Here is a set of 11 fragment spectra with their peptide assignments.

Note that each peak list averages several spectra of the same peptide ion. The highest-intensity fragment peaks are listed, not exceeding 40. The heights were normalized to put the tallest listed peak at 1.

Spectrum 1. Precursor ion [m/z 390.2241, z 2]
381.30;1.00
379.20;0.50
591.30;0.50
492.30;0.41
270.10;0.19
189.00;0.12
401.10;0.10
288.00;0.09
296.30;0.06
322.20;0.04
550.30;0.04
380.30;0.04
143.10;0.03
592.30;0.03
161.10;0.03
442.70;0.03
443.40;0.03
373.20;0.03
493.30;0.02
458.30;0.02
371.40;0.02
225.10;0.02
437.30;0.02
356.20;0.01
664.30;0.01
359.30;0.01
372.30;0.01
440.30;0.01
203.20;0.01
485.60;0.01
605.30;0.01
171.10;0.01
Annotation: 322.20 is y_2 +FR, 379.20 is y_3 +G, 492.30 is y_4 +L, 591.30 is y_5 +V, 296.30 is y_5^2, 189.00 is b_2 +ST, 288.00 is b_3 +V, 401.10 is b_4 +L, 458.30 is b_5 +G, 605.30 is b_6 +F, 270.10 is b_3-H2O, 161.10 is a_2, 373.20 is a_4, 381.30 is precursor-H2O^2, 380.30 is y_3+i, 493.30 is y_4+i, 592.30 is y_5+i
Hits: {"STVLGFR": "99%"}
Taxon: Rattus norvegicus

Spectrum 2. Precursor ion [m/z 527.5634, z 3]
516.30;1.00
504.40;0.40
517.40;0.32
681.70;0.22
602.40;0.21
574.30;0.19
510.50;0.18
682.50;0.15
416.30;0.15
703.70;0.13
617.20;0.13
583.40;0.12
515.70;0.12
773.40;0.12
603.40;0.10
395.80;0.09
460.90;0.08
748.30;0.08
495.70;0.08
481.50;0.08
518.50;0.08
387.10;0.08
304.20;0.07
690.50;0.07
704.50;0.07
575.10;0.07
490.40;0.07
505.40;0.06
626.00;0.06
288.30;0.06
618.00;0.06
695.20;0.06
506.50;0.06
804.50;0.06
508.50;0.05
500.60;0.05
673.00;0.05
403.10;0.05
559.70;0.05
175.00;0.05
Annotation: 175.00 is y_1 +R, 288.30 is y_2 +I, 416.30 is y_3 +Q, 602.40 is y_4 +W, 773.40 is y_6 +GN, 460.90 is y_7^2 +M[Oxidation], 504.40 is y_8^2 +S, 626.00 is y_10^2 +DQ, 690.50 is y_11^2 +E, 574.30 is b_5, 490.40 is b_9^2, 583.40 is b_10^2 +W, 703.70 is b_12^2 +QI, 395.80 is b_7-H2O^2, 603.40 is y_4+i
Hits: {"SNEDQSM[Oxidation]GNWQIR": "99%"}

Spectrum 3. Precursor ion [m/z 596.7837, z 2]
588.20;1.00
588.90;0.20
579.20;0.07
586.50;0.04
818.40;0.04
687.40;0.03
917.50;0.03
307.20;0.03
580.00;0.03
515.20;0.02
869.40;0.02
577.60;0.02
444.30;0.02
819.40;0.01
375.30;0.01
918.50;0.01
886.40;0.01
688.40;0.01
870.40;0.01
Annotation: 307.20 is y_2 +C[Carbamidomethyl]K, 444.30 is y_3 +H, 515.20 is y_4 +A, 586.50 is y_5 +A, 687.40 is y_6 +T, 818.40 is y_7 +M, 917.50 is y_8 +V, 375.30 is b_3 +QFV, 588.20 is precursor-H2O^2, 688.40 is y_6+i, 819.40 is y_7+i, 918.50 is y_8+i
Hits: {"QFVMTAAHC[Carbamidomethyl]K": "99%"}
Taxon: Rattus norvegicus

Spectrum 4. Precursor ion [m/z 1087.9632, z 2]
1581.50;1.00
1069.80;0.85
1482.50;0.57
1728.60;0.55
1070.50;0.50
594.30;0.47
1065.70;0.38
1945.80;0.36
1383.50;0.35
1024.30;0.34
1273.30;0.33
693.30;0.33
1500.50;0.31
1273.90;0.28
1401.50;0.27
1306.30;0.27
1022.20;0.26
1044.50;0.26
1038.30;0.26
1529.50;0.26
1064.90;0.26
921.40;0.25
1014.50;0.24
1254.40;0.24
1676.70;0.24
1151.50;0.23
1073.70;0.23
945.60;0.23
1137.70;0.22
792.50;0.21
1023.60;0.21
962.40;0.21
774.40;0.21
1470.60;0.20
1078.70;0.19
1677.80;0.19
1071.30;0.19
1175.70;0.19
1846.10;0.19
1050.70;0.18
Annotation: 594.30 is y_5, 693.30 is y_6 +V, 792.50 is y_7 +V, 1024.30 is y_9 +TM, 1254.40 is y_11 +TE, 1401.50 is y_12 +F, 1529.50 is y_14 +GA, 921.40 is b_8, 1022.20 is b_9 +T, 1151.50 is b_10 +E, 1383.50 is b_12 +TM, 1482.50 is b_13 +V, 1581.50 is b_14 +V, 1728.60 is b_15 +F, 1945.80 is b_17 +GC[Carbamidomethyl], 774.40 is b_7 or y_7-H2O, 1078.70 is precursor-H2O^2
Hits: {"QC[Carbamidomethyl]EDLGAFTETMVVFGC[Carbamidomethyl]PN": "98%"}
Taxon: Rattus norvegicus

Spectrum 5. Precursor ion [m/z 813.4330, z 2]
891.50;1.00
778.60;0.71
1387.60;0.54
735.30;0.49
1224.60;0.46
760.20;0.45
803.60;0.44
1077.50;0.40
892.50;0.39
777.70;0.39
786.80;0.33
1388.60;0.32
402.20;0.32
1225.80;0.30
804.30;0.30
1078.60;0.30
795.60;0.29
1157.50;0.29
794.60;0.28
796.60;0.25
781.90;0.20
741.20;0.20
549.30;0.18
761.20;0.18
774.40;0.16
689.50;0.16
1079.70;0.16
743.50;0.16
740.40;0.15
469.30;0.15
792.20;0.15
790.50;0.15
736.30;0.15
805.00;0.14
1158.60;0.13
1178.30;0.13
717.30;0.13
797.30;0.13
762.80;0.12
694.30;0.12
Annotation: 469.30 is y_4, 794.60 is y_7 +LLV, 891.50 is y_8 +P, 1077.50 is y_9 +W, 1224.60 is y_10 +F, 1387.60 is y_11 +Y, 694.30 is y_11^2, 762.80 is y_12^2 +H, 402.20 is b_3 +THY, 549.30 is b_4 +F, 735.30 is b_5 +W, 1157.50 is b_9, 740.40 is b_12^2 +GHQ, 717.30 is b_5-H2O, 736.30 is b_5+i, 892.50 is y_8+i, 1078.60 is y_9+i, 1158.60 is b_9+i, 1388.60 is y_11+i
Hits: {"THYFWPLLVGHQK": "99%"}
Taxon: Rattus norvegicus

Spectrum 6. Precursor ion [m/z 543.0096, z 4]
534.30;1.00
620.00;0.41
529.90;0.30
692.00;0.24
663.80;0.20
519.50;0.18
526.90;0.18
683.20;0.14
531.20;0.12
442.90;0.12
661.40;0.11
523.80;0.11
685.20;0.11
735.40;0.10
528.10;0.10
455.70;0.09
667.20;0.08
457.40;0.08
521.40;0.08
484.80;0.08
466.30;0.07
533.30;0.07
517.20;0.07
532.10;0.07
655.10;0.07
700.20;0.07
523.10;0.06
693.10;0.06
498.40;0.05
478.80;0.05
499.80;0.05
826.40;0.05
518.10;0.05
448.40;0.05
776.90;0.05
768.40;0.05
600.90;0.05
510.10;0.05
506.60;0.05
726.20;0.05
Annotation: 526.90 is y_11^2, 620.00 is y_13^2 +GE, 692.00 is y_15^2 +GS, 735.40 is y_16^2 +S, 667.20 is y_20^3, 700.20 is b_6, 442.90 is y_14^3 or b_13^3
Hits: {"VAREEDSGSGEAHSASVQGAPK": "90%"}
Taxon: Rattus norvegicus

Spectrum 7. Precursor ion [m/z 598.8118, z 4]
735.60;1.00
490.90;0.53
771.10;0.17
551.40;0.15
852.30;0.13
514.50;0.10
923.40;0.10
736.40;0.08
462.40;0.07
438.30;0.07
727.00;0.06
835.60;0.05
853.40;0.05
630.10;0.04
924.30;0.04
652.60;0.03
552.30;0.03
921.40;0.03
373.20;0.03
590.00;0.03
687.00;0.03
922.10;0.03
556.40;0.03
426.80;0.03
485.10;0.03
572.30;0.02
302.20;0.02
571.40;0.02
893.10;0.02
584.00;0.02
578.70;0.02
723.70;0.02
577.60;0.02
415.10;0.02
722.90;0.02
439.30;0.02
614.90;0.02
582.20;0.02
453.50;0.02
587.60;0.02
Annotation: 556.40 is y_10^2, 630.10 is y_11^2 +F, 687.00 is y_12^2 +N, 735.60 is y_13^2 +P, 490.90 is y_13^3, 771.10 is y_14^2 +A, 514.50 is y_14^3, 835.60 is y_15^2 +E, 893.10 is y_16^2 +D, 921.40 is y_17^2 +G, 438.30 is b_5, 551.40 is b_6 +L, 852.30 is b_9 +GDE, 923.40 is b_10 +A, 439.30 is b_5+i, 552.30 is b_6+i, 853.40 is b_9+i, 924.30 is b_10+i
Hits: {"PGGLLLGDEAPNFEANTTIGHIR": "90%"}
Taxon: Rattus norvegicus

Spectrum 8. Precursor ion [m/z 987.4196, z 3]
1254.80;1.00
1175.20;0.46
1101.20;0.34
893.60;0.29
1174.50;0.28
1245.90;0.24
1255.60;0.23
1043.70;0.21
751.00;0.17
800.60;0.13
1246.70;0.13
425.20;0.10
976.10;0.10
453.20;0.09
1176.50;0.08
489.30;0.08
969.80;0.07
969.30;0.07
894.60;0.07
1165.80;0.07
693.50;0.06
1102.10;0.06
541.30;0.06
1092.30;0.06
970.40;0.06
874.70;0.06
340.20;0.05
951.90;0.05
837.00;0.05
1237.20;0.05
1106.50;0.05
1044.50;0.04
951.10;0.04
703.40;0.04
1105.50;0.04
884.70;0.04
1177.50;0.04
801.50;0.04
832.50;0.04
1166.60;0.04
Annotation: 541.30 is y_5, 693.50 is y_12^2, 751.00 is y_13^2 +D, 800.60 is y_14^2 +V, 893.60 is y_15^2 +W, 1043.70 is y_17^2 +NW, 1101.20 is y_18^2 +D, 1174.50 is y_19^2 +F, 1254.80 is y_20^2 +C[Carbamidomethyl], 340.20 is b_3 +Q[Gln->pyro-Glu]NN, 453.20 is b_4 +I, 425.20 is a_4, 1245.90 is y_20-H2O^2 or y_20-NH3^2
Hits: {"Q[Gln->pyro-Glu]NNIC[Carbamidomethyl]FDNWWVDEYHTQADHSAAR": "90%"}
Taxon: Rattus norvegicus

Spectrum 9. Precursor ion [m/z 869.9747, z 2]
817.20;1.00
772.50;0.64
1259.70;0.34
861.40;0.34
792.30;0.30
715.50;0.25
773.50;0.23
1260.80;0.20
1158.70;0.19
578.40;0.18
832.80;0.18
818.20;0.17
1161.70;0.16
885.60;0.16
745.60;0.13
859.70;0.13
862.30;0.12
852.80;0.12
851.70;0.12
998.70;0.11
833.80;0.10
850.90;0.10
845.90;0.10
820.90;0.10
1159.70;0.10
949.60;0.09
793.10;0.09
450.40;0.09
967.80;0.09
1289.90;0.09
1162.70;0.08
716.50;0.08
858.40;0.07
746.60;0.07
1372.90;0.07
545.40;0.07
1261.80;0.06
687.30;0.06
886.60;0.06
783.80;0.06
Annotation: 450.40 is y_3 +FQR, 578.40 is y_4 +Q, 715.50 is y_5 +H, 772.50 is y_6 +G, 885.60 is y_7 +L, 998.70 is y_8 +L, 1158.70 is y_9 +C[Carbamidomethyl], 1259.70 is y_10 +T, 1372.90 is y_11 +L, 687.30 is y_11^2, 792.30 is y_13^2 +PL, 967.80 is b_9, 1161.70 is b_11 +GH, 1289.90 is b_12 +Q, 949.60 is b_9-H2O, 861.40 is precursor-H2O^2, 716.50 is y_5+i, 773.50 is y_6+i, 886.60 is y_7+i, 1159.70 is y_9+i, 1162.70 is b_11+i, 1260.80 is y_10+i
Hits: {"VGPLLTC[Carbamidomethyl]LLGHQFQR": "99%"}

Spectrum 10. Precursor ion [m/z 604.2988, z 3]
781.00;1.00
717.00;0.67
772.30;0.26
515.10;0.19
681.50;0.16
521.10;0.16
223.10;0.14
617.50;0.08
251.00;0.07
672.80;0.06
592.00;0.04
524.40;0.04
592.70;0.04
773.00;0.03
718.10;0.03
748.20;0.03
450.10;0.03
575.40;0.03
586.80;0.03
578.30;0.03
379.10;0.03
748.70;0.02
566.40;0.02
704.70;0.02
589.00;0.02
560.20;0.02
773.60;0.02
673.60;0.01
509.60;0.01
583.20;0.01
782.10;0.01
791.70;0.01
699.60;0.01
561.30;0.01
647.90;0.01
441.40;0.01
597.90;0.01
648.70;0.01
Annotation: 748.20 is y_7, 524.40 is y_10^2 +GEI, 617.50 is y_12^2 +GE, 681.50 is y_13^2 +Q, 717.00 is y_14^2 +A, 781.00 is y_15^2 +Q, 521.10 is y_15^3, 251.00 is b_2 +SY, 379.10 is b_3 +Q, 450.10 is b_4 +A, 578.30 is b_5 +Q, 223.10 is a_2, 515.10 is y_15-H2O^3 or y_10-H2O^2, 772.30 is y_15-NH3^2 or y_15-H2O^2
Hits: {"SYQAQGEGEISLSKGEK": "90%"}
Taxon: Rattus norvegicus

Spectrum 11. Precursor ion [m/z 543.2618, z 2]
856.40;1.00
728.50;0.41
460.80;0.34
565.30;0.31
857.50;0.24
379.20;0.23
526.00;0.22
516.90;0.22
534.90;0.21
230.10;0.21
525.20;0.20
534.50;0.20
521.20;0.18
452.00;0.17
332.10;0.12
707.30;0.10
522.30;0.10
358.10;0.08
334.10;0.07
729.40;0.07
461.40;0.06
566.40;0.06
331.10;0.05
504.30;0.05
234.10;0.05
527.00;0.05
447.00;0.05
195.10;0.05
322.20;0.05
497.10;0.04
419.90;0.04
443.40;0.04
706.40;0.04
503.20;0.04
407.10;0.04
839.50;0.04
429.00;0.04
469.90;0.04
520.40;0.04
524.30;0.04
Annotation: 322.20 is y_2 +RF, 379.20 is y_3 +G, 565.30 is y_4 +W, 728.50 is y_5 +Y, 856.40 is y_6 +Q, 230.10 is b_2 +TQ, 358.10 is b_3 +Q, 521.20 is b_4 +Y, 707.30 is b_5 +W, 460.80 is b_7^2 +GR, 503.20 is b_4-H2O, 504.30 is b_4-NH3, 534.50 is precursor-H2O^2, 566.40 is y_4+i, 729.40 is y_5+i, 857.50 is y_6+i
Hits: {"TQQYWGRF": "99%"}
Taxon: Rattus norvegicus

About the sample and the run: Taxonomy: Rattus norvegicus. Spectra were acquired by CID fragmentation. Low-resolution MS/MS; allow 0.5 m/z on fragment masses.